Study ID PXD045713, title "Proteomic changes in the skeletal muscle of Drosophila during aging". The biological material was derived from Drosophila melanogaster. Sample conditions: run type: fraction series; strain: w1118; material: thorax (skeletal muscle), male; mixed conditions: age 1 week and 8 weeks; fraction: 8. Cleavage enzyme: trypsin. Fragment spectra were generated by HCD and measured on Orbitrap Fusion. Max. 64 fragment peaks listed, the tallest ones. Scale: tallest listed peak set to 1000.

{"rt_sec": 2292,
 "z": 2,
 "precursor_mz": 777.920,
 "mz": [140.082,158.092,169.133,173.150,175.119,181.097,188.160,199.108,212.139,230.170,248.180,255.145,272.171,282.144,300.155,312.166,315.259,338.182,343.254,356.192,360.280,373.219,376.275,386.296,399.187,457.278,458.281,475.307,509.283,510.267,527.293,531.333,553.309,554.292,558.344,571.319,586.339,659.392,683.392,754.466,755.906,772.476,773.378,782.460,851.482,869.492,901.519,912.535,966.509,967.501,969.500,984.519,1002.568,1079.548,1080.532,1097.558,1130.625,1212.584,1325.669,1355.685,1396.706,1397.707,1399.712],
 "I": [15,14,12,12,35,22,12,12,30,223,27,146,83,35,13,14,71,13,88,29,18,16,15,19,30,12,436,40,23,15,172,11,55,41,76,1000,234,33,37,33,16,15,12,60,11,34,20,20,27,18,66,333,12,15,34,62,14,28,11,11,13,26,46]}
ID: [+229.1629]-LDQPVSDPTTPR
ID confidence: 0.99
Mods: a TMT 6/10/11-plex tag on the N-terminus
Molecular formula: C64[13C]4H112N17[15N]O23
Calculated monoisotopic mass: 1553.8252 Da
Matched intensity: 83%
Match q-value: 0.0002
Precursor neutral mass: 1553.825 Da
Interpreted peaks: y1-NH3 at 158.09, y1 at 175.12, int. PT-H2O at 181.10, int. PT at 199.11, whole tag at 230.17, y2-NH3 at 255.15, y2 at 272.17, int. PTT-H2O at 282.14, int. PTT at 300.16, a1 at 315.26, b1 at 343.25, y3-NH3 at 356.19, y3 at 373.22, int. PVSD at 399.19, b2 at 458.28, y5-H2O at 553.31, y5-NH3 at 554.29, a3 at 558.34, y5 at 571.32, b3 at 586.34, b4 at 683.39, a5 at 754.47, y7 at 773.38, b5 at 782.46, b6-H2O at 851.48, b6 at 869.49, b7-H2O at 966.51, b7-NH3 at 967.50, y9 at 969.50, b7 at 984.52, y10-H2O at 1079.55, y10-NH3 at 1080.53, y10 at 1097.56, y11 at 1212.58